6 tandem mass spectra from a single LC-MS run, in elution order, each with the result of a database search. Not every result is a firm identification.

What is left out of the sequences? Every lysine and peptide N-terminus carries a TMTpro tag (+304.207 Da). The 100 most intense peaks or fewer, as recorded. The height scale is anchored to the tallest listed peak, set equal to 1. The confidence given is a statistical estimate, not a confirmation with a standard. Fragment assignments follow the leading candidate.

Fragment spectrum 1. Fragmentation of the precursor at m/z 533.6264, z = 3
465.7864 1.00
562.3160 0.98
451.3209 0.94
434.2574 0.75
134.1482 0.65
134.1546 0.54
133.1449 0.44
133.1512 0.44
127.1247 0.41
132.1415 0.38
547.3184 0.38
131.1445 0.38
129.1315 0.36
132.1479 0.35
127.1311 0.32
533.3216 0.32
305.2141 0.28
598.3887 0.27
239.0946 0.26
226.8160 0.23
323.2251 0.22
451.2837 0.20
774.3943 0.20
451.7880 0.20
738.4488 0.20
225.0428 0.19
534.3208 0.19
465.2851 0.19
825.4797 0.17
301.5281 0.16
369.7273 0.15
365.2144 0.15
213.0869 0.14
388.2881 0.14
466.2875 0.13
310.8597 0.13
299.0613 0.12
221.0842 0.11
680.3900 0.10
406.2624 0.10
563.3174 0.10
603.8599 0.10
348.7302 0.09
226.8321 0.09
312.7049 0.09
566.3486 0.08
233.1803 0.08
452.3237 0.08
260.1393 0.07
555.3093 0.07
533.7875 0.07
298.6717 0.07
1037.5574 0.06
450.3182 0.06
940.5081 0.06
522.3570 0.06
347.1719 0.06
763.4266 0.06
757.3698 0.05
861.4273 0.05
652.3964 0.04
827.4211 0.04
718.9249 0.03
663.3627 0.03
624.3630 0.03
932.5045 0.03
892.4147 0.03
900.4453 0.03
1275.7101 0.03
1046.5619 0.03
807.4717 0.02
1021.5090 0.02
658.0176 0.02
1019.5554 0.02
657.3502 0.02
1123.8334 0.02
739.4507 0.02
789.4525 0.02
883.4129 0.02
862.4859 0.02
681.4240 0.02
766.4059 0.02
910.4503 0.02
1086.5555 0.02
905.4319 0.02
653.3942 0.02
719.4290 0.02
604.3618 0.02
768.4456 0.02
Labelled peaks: b(2) 562.3160, y(1) 451.3209, b(1) 434.2574, reporter ion 134.1482, reporter ion 134.1546, reporter ion 133.1449, reporter ion 133.1512, reporter ion 127.1247, reporter ion 132.1415, reporter ion 131.1445, reporter ion 129.1315, reporter ion 132.1479, reporter ion 127.1311, intact tag 305.2141, y(2) 598.3887, b(4) 774.3943, y(4) 738.4488, y(5) 825.4797, y(4)++ 369.7273, internal-PD 213.0869, a(1) 406.2624, b(2) 13C 563.3174, y(1) 13C 452.3237, y(7) 1037.5574, y(6) 940.5081, b(4)-NH3 757.3698, b(5) 861.4273, b(6)-H2O 900.4453, y(5)-H2O 807.4717, y(7)-H2O 1019.5554, y(4) 13C 739.4507, y(3) 681.4240
ID: EQPDSGT(-h2o)FK
Assignment confidence: 85%
Next best: none

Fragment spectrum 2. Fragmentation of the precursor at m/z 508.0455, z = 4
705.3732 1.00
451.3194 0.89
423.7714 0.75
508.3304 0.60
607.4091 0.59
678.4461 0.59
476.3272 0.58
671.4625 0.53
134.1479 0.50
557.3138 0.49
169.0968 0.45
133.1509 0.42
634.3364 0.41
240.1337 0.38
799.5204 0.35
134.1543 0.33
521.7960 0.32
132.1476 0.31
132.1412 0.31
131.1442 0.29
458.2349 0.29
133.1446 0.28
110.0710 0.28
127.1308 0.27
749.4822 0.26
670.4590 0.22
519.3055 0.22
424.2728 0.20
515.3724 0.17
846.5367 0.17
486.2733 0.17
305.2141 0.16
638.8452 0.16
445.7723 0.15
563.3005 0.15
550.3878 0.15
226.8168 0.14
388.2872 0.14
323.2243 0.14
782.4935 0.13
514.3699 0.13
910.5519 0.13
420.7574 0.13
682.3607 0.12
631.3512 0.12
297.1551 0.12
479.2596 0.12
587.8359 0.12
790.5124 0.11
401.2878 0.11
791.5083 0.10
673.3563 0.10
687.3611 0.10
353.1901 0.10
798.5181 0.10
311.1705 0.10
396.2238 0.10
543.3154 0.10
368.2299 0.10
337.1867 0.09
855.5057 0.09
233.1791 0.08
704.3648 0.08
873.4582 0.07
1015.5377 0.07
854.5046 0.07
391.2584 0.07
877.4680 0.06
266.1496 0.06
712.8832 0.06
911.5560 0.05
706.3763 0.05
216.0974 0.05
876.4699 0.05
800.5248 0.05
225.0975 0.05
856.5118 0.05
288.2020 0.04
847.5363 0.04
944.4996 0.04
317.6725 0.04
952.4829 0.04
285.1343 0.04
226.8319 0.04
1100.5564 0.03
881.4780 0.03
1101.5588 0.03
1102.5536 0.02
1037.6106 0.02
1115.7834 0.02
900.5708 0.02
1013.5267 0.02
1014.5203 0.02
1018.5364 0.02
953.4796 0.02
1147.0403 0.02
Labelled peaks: b(4) 705.3732, y(1) 451.3194, y(6)++ 423.7714, y(3) 607.4091, y(4) 678.4461, reporter ion 134.1479, reporter ion 133.1509, b(3) 634.3364, internal-AAP 240.1337, reporter ion 134.1543, reporter ion 132.1476, reporter ion 132.1412, reporter ion 131.1442, reporter ion 133.1446, reporter ion 127.1308, y(5) 749.4822, y(6)++ 13C 424.2728, y(6) 846.5367, intact tag 305.2141, b(2) 563.3005, y(2) 550.3878, internal-PAAG 297.1551, internal-PAAAPA 479.2596, b(4)-H2O 687.3611, internal-AAPA 311.1705, internal-PAAGV 396.2238, internal-APAP 337.1867, b(6) 873.4582, b(8) 1015.5377, internal-PAP 266.1496, b(4) 13C 706.3763, y(6) 13C 847.5363, b(7) 944.4996
ID: Q(deam)EAAPAAAPAPAAGVK
Assignment confidence: 98%
Next best: none

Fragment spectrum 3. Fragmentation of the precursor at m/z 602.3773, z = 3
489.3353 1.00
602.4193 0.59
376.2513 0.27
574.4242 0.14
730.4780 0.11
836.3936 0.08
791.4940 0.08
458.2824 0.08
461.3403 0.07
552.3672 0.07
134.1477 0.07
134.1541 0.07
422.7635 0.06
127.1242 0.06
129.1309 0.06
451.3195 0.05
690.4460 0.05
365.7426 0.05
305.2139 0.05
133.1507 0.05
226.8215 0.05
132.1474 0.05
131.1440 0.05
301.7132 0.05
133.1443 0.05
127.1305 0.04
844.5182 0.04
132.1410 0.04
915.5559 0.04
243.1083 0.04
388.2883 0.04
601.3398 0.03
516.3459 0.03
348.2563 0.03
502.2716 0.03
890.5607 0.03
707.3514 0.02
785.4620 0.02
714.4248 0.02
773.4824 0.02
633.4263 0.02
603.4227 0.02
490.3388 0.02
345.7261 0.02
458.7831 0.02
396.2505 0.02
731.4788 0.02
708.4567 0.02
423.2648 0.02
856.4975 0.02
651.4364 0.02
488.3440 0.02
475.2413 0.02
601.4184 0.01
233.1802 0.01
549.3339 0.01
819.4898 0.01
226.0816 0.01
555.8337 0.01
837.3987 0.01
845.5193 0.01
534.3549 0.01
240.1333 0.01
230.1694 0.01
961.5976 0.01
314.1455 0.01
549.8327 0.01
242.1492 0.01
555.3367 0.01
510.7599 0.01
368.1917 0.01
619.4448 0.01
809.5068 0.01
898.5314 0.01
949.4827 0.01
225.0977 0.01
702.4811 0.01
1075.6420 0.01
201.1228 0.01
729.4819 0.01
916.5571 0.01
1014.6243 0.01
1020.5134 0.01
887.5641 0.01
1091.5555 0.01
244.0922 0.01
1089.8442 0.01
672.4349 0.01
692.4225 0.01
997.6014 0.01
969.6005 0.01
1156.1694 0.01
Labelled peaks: b(2) 489.3353, b(1) 376.2513, a(3) 574.4242, b(4) 730.4780, y(5) 791.4940, a(2) 461.3403, y(2) 552.3672, reporter ion 134.1477, reporter ion 134.1541, reporter ion 127.1242, reporter ion 129.1309, y(1) 451.3195, y(4)-H2O 690.4460, intact tag 305.2139, reporter ion 133.1507, reporter ion 132.1474, reporter ion 131.1440, reporter ion 133.1443, reporter ion 127.1305, b(5) 844.5182, reporter ion 132.1410, b(6) 915.5559, internal-QN 243.1083, a(1) 348.2563, y(6) 890.5607, y(5)-H2O 773.4824, y(3)-H2O 633.4263, b(2) 13C 490.3388, y(4)-H2O++ 345.7261, y(5)++ 396.2505, b(4) 13C 731.4788, y(4) 708.4567, y(3) 651.4364, b(5) 13C 845.5193, y(2)-H2O 534.3549, internal-VT(-h2o)G 240.1333, y(7) 961.5976, internal-QNA 314.1455, internal-IQ 242.1492, internal-NAVT(-h2o) 368.1917, b(6)-NH3 898.5314, a(4) 702.4811, y(8) 1075.6420, internal-VT 201.1228, b(6) 13C 916.5571, b(7) 1014.6243, a(6) 887.5641, b(7)-NH3 997.6014
ID: ALIQNAVT(-h2o)GVTK
Assignment confidence: 85%
Next best: none

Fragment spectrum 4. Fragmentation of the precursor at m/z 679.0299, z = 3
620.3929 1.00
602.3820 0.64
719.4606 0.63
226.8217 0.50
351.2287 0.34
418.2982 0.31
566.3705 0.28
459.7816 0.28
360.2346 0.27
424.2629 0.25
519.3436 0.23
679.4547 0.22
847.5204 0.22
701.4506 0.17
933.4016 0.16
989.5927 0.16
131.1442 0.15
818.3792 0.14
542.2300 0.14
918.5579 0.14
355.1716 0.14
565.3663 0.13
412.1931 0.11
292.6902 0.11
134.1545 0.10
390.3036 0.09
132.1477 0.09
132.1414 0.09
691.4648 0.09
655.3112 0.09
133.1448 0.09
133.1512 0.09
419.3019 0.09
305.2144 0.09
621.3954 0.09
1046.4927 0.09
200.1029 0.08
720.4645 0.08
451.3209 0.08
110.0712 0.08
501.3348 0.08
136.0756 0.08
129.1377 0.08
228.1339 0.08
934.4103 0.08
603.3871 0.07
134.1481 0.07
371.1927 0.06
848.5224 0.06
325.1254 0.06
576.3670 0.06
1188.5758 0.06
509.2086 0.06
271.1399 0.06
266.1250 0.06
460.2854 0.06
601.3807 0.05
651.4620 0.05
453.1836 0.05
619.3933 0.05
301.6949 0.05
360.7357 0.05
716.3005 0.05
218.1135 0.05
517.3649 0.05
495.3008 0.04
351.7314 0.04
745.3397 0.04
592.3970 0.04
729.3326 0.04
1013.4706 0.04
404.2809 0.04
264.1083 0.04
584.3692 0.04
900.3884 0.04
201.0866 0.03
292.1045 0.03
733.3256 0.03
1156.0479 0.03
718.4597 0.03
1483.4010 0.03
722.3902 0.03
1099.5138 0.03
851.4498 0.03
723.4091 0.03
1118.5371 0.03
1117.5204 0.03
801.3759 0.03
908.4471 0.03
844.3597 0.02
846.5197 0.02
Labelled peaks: no assignments
ID: no reliable match

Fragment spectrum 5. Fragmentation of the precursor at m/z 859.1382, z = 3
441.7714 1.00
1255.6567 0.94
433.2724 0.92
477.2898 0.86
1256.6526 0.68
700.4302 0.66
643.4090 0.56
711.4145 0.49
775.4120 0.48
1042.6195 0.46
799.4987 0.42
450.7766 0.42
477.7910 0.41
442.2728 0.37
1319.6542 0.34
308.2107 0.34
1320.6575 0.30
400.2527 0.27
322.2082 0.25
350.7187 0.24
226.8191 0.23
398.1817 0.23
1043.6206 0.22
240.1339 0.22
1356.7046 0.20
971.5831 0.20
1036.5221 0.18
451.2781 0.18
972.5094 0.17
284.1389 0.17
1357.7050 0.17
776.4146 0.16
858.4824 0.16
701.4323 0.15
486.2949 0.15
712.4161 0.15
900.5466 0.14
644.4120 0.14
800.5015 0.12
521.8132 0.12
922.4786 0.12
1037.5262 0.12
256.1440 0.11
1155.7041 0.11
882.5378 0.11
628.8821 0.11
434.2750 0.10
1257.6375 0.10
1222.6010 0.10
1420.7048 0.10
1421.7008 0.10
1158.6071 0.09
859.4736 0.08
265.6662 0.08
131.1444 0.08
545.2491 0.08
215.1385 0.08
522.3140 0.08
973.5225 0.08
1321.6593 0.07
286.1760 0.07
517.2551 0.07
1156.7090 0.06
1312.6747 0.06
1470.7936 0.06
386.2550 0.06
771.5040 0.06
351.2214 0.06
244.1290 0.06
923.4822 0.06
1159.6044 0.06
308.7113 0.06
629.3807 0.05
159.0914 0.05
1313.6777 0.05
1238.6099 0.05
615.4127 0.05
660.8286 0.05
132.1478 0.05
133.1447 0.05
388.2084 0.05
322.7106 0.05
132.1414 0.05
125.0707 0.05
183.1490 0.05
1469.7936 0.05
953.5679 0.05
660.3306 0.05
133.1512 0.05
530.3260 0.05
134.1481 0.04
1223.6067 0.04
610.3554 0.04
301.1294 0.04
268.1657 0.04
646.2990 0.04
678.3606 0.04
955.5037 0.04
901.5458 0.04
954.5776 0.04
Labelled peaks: y(11)-CH4SO 1255.6567, b(1) 433.2724, y(11)-CH4SO 13C 1256.6526, b(4) 700.4302, b(3) 643.4090, y(7)-CH4SO 711.4145, y(7) 775.4120, b(8) 1042.6195, b(5) 799.4987, y(11) 1319.6542, y(11) 13C 1320.6575, internal-PWN 398.1817, b(8) 13C 1043.6206, internal-PAA 240.1339, y(12)-CH4SO 1356.7046, b(7) 971.5831, y(9) 1036.5221, y(12)-CH4SO 13C 1357.7050, y(7) 13C 776.4146, y(8)-CH4SO 858.4824, b(4) 13C 701.4323, y(7)-CH4SO 13C 712.4161, b(6) 900.5466, b(3) 13C 644.4120, b(5) 13C 800.5015, y(8) 922.4786, y(9) 13C 1037.5262, b(9) 1155.7041, b(6)-H2O 882.5378, b(1) 13C 434.2750, y(10) 1222.6010, y(12) 1420.7048, y(12) 13C 1421.7008, y(10)-CH4SO 1158.6071, reporter ion 131.1444, internal-PWNF 545.2491, y(11) 13C2 1321.6593, internal-AIT 286.1760, b(9) 13C 1156.7090, y(13)-CH4SO 13C 1470.7936, a(5) 771.5040, internal-TAA 244.1290, y(8) 13C 923.4822, y(10)-CH4SO 13C 1159.6044, imm(W) 159.0914, a(3) 615.4127, y(11)++ 13C 660.8286, reporter ion 132.1478, reporter ion 133.1447, y(7)++ 388.2084, reporter ion 132.1414, y(13)-CH4SO 1469.7936, b(7)-H2O 953.5679, y(11)++ 660.3306, reporter ion 133.1512, b(2) 530.3260, reporter ion 134.1481, y(10) 13C 1223.6067, internal-PIG 268.1657, y(6) 678.3606, b(6) 13C 901.5458, b(7)-H2O 13C 954.5776
ID: QPIGVTAAITPWNFPAAM(ox)ITR
Assignment confidence: 75%
Next best: QPIGVTAAITPWNFPSAMITR (25%)
Another sequence also explains some of the peaks.

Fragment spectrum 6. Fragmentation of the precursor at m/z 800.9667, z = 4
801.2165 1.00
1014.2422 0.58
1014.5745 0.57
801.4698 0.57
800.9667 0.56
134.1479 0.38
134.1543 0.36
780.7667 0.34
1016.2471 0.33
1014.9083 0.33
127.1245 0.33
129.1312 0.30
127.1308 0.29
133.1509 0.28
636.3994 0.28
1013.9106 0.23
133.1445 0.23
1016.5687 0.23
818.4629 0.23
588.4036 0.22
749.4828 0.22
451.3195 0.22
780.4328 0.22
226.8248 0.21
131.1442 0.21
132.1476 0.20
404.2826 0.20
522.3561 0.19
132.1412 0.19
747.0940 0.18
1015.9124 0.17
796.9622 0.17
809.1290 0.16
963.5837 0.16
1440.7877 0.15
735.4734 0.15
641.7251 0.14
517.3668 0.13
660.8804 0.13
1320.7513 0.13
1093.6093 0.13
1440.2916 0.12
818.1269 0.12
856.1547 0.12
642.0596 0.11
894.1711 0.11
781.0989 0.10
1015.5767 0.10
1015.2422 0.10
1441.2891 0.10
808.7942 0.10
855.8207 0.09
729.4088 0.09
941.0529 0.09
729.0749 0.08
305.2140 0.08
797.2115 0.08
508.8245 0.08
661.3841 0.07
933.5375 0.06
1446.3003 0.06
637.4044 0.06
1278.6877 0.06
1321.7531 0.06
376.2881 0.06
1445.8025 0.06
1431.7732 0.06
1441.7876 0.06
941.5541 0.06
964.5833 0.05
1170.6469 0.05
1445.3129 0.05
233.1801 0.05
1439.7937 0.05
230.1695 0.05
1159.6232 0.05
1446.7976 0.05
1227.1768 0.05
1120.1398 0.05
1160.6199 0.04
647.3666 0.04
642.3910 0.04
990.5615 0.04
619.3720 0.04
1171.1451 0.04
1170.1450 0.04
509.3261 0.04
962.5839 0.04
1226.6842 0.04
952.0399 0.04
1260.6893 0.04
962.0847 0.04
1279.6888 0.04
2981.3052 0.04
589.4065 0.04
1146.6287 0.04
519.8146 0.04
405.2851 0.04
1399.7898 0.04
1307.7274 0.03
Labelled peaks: no assignments
ID: unassigned

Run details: Proteolytic enzyme: trypsin. The mass spectrometer was Orbitrap Fusion Lumos.